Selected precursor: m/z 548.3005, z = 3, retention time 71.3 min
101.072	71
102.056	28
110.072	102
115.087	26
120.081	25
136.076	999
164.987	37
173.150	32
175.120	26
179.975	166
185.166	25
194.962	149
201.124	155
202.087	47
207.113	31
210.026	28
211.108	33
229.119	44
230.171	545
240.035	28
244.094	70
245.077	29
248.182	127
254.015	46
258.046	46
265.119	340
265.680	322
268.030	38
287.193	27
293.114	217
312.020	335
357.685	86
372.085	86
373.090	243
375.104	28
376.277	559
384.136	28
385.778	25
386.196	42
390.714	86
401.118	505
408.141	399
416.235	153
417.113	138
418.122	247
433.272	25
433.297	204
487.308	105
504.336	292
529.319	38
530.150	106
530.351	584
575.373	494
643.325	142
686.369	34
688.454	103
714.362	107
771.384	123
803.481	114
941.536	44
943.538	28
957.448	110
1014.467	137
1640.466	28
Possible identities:
1) (+229.16)-GEP(+15.99)GGAGADGVPGK(+229.16) (0.70)
Interpreted peaks:
imm. E: 102.056
tag ion: 230.171
int. GAD: 244.094
y3 2+: 265.680
b1: 287.193
y1: 376.277
b2: 416.235
y2: 433.297
y3: 530.351
b5: 643.325
a6: 686.369
b6: 714.362
b7: 771.384
b9: 957.448
b10: 1014.467

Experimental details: The origin of the sample is Mus musculus. Digestion enzyme: trypsin. Instrument | Q Exactive HF.